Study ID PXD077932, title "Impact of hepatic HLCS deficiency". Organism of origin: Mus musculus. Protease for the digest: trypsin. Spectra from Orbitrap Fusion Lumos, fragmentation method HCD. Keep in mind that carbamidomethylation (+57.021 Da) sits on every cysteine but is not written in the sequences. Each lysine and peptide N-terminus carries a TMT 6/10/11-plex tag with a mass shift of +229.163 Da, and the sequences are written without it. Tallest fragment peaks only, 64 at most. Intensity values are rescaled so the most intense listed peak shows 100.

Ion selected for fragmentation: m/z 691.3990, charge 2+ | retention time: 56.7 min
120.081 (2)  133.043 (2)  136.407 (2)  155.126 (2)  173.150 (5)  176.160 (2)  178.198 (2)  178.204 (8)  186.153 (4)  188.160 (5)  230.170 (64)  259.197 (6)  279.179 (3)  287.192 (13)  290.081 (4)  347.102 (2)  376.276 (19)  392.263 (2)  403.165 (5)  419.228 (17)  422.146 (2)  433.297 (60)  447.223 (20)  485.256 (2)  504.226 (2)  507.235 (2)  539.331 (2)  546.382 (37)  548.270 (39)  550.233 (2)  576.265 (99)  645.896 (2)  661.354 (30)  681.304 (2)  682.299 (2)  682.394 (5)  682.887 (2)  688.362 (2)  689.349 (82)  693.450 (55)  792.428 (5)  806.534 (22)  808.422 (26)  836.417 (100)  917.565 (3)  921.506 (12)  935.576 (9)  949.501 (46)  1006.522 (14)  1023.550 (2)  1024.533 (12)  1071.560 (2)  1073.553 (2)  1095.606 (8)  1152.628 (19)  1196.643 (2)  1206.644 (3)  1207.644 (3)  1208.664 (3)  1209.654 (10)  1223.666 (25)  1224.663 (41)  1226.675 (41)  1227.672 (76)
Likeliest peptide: GCEIFIGK (0.99)
Formula: C57[13C]8H106N12[15N]2O16S; Theoretical neutral mass: 1380.7841 Da; Intensity explained: 73%; Cleavages seen: 7 of 7; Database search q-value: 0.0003; Source protein: APOBEC1 complementation factor (A1cf, Q5YD48); Position in protein: 55-62; Neutral mass: 1380.783 Da
Ions assigned: 376.28 y1, 433.30 y2, 546.38 y3, 693.45 y4, 806.53 y5, 935.58 y6, 1095.61 y7, 287.19 b1, 447.22 b2, 576.27 b3, 689.35 b4, 836.42 b5, 949.50 b6, 1006.52 b7, 917.57 y6-18, 259.20 a1, 419.23 a2, 548.27 a3, 661.35 a4, 808.42 a5, 921.51 a6, 682.39 precursor-18^2, 682.89 precursor-17^2, 290.08 internal-CE, 403.17 internal-CEI, 550.23 internal-CEIF, 120.08 Imm-F, 133.04 Imm-C(cam), 230.17 intact tag